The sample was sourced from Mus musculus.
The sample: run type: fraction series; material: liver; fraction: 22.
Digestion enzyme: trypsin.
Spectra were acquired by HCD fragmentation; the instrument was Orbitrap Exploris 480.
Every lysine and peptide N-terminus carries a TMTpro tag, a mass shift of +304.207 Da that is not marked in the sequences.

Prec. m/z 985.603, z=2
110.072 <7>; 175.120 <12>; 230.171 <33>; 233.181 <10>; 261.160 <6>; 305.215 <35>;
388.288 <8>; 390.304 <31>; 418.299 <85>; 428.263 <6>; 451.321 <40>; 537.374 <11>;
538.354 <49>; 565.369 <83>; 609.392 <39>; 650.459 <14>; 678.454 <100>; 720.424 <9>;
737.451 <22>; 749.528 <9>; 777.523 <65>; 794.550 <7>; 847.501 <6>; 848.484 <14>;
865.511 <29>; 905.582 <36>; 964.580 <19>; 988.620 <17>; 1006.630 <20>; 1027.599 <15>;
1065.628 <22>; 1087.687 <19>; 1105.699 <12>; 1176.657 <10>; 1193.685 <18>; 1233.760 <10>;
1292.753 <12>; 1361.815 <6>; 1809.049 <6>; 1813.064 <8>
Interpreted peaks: y1+ +K at 451.321; y2+ +S at 538.354; y3+ +A at 609.392; y4+ +Q at 737.451; y5+ +Q at 865.511; y6+ +V at 964.580; y7+ +T at 1065.628; y8+ +Q at 1193.685; y9+ +V at 1292.753; b1+ +L at 418.299; b2+ +F at 565.369; b3+ +L at 678.454; b4+ +V at 777.523; b5+ +Q at 905.582; b6+ +T at 1006.630; b7+ +V at 1105.699; b8+ +Q at 1233.760; b9+ +Q at 1361.815; y4-NH3+ at 720.424; y5-H2O+ at 847.501; y5-NH3+ at 848.484; y8-NH3+ at 1176.657; b6-H2O+ at 988.620; b7-H2O+ at 1087.687; a1+ at 390.304; a2+ at 537.374; a3+ at 650.459; a4+ at 749.528; int FL at 261.160; cleaved tag at 305.215
Rank 1: LFLVQTVQQASK
Est. probability: 99%
Calculated mass: 1969.1857 Da; Backbone bonds with an ion: 11 of 11; Source protein: Latexin (Lxn, P70202); Organism: Mus musculus; Neutral mass: 1969.191 Da